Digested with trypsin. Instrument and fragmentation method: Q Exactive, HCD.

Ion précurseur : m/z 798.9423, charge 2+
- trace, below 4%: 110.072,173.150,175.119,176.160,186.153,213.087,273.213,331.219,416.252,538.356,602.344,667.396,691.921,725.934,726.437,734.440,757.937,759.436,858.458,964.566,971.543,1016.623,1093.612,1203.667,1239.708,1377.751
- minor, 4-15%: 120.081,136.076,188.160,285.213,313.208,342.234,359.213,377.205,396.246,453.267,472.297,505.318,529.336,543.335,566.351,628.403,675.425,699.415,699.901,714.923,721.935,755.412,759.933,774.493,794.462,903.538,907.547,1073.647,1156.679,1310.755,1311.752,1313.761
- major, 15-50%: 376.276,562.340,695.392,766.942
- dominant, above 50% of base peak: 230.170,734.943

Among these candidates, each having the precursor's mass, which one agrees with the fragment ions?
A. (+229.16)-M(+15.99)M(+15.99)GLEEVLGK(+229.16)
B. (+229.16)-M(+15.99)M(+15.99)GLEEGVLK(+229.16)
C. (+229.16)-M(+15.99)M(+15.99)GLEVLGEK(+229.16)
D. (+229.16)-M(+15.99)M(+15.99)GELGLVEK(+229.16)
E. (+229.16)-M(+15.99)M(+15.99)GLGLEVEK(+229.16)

C, namely (+229.16)-M(+15.99)M(+15.99)GLEVLGEK(+229.16).

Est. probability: 99%
Assigned peaks: whole tag (230.170), y1 (376.276), b1 (377.205), y2 (505.318), y3 (562.340), y4 (675.425), precursor-CH4SO++ (766.942), y5 (774.493), b6-CH4SO (858.458), y6 (903.538), b7-CH4SO (971.543), y7 (1016.623), y8 (1073.647), y9-CH4SO (1156.679), y9-NH3 (1203.667)